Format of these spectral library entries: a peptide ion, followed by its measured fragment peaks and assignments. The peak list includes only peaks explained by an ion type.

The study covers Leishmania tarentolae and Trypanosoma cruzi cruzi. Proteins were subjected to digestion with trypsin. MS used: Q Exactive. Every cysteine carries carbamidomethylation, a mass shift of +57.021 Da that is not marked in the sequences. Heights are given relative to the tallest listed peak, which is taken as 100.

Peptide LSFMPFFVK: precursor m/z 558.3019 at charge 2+
84.081  5 [imm(K-NH3)]
86.097  100 [imm(L/I)]
104.053  5 [imm(M)]
120.081  60 [imm(F)]
129.102  4 [y1-H2O]
130.087  4 [y1-NH3]
147.113  7 [y1]
173.129  26 [a2]
183.113  2 [b2-H2O]
201.124  17 [b2]
207.113  6 [int. SF-CO]
217.134  5 [int. PF-CO]
235.107  5 [int. SF]
245.128  13 [int. PF]
246.181  3 [y2]
251.121  9 [int. FM-CO]
279.117  2 [int. FM]
295.143  3 [int. FF]
330.181  13 [b3-H2O]
348.193  4 [b3]
376.168  2 [int. FMP]
392.198  13 [int. PFF]
393.250  11 [y3]
491.266  8 [int. PFFV]
540.319  2 [y4]
637.370  32 [y5]
768.411  8 [y6]
915.483  8 [y7]
1002.508  10 [y8]
ID confidence: 0.99